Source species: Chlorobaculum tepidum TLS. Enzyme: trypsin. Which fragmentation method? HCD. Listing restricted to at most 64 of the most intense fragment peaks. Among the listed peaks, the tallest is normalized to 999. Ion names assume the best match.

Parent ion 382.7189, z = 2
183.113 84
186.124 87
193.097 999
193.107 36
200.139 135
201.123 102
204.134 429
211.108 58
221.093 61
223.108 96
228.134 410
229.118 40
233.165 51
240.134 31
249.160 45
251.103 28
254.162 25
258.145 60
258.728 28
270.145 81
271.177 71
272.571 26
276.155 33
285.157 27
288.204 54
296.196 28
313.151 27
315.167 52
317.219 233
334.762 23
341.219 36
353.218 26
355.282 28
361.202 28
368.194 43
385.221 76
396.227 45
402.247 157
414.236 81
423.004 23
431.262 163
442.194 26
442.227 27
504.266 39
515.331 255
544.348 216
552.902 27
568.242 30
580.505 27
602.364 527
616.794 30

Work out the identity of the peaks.
* 193.097 = a2
* 204.134 = y2
* 228.134 = int(LN)
* 317.219 = y3
* 544.348 = y5
* 431.262 = y4
* 200.139 = int(LN-28)
* 186.124 = y2-18
* 414.236 = y4-17
* 221.093 = b2
* 341.219 = int(LNL)
* 285.157 = int(NLG)

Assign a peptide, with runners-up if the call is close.
GYLNLGK - very likely

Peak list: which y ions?
y2, y3, y4 and y5.

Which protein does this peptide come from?
TPR domain protein (CT1837, Q8KBF0), residues 14 to 20.

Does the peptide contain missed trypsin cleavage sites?
Zero missed sites.

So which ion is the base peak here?
The signal at m/z 193.097 is annotated a2: the first 2 residues (GY), charge 1+, minus CO.